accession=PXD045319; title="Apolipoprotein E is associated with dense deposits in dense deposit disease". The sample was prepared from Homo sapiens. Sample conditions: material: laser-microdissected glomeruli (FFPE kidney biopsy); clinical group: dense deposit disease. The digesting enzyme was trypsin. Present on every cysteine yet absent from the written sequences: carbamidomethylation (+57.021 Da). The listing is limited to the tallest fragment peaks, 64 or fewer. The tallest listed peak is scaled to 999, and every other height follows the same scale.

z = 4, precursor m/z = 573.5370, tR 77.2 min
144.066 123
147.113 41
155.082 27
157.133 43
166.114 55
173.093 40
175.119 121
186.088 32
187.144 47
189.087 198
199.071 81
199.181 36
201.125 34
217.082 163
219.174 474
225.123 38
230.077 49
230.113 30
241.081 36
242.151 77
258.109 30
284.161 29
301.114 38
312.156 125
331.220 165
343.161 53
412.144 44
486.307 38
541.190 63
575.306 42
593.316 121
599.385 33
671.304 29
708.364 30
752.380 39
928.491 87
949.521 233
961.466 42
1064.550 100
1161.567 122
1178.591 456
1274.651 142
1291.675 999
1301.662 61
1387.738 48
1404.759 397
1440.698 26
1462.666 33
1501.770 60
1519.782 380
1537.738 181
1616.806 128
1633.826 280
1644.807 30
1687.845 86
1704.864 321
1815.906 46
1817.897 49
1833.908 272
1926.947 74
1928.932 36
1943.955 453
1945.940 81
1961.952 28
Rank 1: DTLQEANDILNN[Deamidated]LKDFDRR - 95%
Modified residues: deamidation on N12 | Molecular formula: C96H155N29O36 | Matched intensity: 75% | Protein match: Laminin subunit gamma-1 (LAMC1, P11047) | Residues: 1358-1376 | Protein's organism: Homo sapiens | Observed mass: 2290.119 Da
What each peak is: 166.11 y2++; 175.12 y1; 186.09 internal-AN; 189.09 a2; 199.07 b2-H2O; 217.08 b2; 230.08 internal-ND; 230.11 internal-QE-CO; 242.15 internal-LQ; 258.11 internal-QE; 301.11 internal-AND; 312.16 b3-H2O; 331.22 y2; 343.16 internal-NDI; 575.31 y4-H2O; 593.32 y4; 949.52 y7; 1064.55 y8; 1161.57 y9-NH3; 1178.59 y9; 1274.65 y10-NH3; 1291.68 y10; 1387.74 y11-NH3; 1404.76 y11; 1501.77 y12-H2O; 1519.78 y12; 1616.81 y13-NH3; 1633.83 y13; 1687.85 y14-NH3; 1704.86 y14; 1815.91 y15-H2O; 1833.91 y15; 1943.96 y16-H2O; 1961.95 y16